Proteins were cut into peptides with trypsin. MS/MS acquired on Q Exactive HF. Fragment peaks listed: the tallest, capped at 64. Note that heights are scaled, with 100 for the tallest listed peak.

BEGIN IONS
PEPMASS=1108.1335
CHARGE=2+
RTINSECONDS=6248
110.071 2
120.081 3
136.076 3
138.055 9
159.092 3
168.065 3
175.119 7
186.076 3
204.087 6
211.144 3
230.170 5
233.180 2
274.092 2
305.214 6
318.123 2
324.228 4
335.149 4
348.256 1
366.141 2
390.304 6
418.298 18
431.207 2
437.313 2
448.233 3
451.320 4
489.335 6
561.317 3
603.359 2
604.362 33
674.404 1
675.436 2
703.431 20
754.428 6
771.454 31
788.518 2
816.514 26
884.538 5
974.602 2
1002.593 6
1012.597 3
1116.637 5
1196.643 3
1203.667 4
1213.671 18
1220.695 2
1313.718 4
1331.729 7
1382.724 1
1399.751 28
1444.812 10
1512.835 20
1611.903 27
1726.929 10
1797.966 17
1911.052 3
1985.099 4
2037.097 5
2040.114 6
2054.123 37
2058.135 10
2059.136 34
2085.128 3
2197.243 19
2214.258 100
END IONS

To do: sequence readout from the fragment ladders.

The precursor at m/z 1108.1335 with charge 2+ has a neutral mass of 2214.252 Da.

y ladder from the C-terminus, baseline water + proton = 19.018:
y1 175.119: +156.101 = R
y2 335.149: +160.030 = C(+57.02)
y3 448.233: +113.084 = L/I
y4 561.317: +113.084 = L/I
y5 674.404: +113.087 = L/I
y6 771.454: +97.050 = P
y7 884.538: +113.084 = L/I
y8 1012.597: +128.059 = Q
y10 1213.671: +201.074 = maybe N + S; order not shown
y11 1399.751: +186.080 = W
y12 1512.835: +113.084 = L/I
y13 1611.903: +99.068 = V
y14 1726.929: +115.026 = D
y15 1797.966: +71.037 = A
MH+ minus the last y ion: 417.29 = L/I with the terminal +304.21

b series (read from the N-terminus; start 1.007, a proton):
b1 418.298: +417.291 = L/I with the terminal +304.21
b2 489.335: +71.037 = A
b3 604.362: +115.027 = D
b4 703.431: +99.069 = V
b5 816.514: +113.083 = L/I
b6 1002.593: +186.079 = W
b7 1116.637: +114.044 = N
b8 1203.667: +87.030 = S
b9 1331.729: +128.062 = Q
b10 1444.812: +113.083 = L/I

We match the spectrum to [TMTpro]-LADVLWNSQIPLLIC[Carbamidomethyl]R, calculated mass 2214.252 Da. The mass differences alone cannot distinguish L from I.

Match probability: 0.99
Identified fragments: 159.09 is imm. W | 175.12 is y1+ | 211.14 is internal-IP | 305.21 is whole tag | 318.12 is y2-NH3+ | 324.23 is internal-IPL | 335.15 is y2+ | 390.30 is a1+ | 418.30 is b1+ | 431.21 is y3-NH3+ | 437.31 is internal-IPLL | 448.23 is y3+ | 489.34 is b2+ | 561.32 is y4+ | 604.36 is b3+ | 674.40 is y5+ | 675.44 is a4+ | 703.43 is b4+ | 754.43 is y6-NH3+ | 771.45 is y6+ | 788.52 is a5+ | 816.51 is b5+ | 884.54 is y7+ | 974.60 is a6+ | 1002.59 is b6+ | 1012.60 is y8+ | 1116.64 is b7+ | 1196.64 is y10-NH3+ | 1203.67 is b8+ | 1213.67 is y10+ | 1313.72 is b9-H2O+ | 1331.73 is b9+ | 1382.72 is y11-NH3+ | 1399.75 is y11+ | 1444.81 is b10+ | 1512.84 is y12+ | 1611.90 is y13+ | 1726.93 is y14+ | 1797.97 is y15+